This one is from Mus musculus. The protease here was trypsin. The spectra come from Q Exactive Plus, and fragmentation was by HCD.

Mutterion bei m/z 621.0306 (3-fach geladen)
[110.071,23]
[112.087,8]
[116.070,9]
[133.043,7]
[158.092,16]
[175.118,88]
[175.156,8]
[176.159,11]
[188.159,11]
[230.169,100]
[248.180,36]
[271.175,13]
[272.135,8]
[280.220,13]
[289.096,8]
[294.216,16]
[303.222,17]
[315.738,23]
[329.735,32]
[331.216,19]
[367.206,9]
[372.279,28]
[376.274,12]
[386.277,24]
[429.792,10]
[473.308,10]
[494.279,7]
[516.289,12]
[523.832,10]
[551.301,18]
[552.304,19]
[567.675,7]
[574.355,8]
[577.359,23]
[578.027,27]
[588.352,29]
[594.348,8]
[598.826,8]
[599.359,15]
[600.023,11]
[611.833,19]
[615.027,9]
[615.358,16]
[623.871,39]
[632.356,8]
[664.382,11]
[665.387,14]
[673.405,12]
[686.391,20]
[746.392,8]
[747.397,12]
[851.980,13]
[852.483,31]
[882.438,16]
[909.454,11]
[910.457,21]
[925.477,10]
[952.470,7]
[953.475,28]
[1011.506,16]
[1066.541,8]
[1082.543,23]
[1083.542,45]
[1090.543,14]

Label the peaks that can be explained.
mz,ion
175.118,y1 +R
516.289,y4 +LNN
615.358,y5 +V
686.391,y6 +A
1090.543,y10
294.216,b1^2 +[TMT6plex]-K[TMT6plex]
329.735,b2^2 +A
386.277,b3^2 +I
429.792,b4^2 +S
473.308,b5^2 +S
523.832,b6^2 +T
588.352,b7^2 +E
623.871,b8^2 +A
673.405,b9^2 +V
158.092,y1-17
272.135,y2-17
615.027,p-18^3
112.087,imm. R-17
230.169,intact tag

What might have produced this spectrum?
1. [TMT6plex]-K[TMT6plex]AISSTEAVLNNR: firm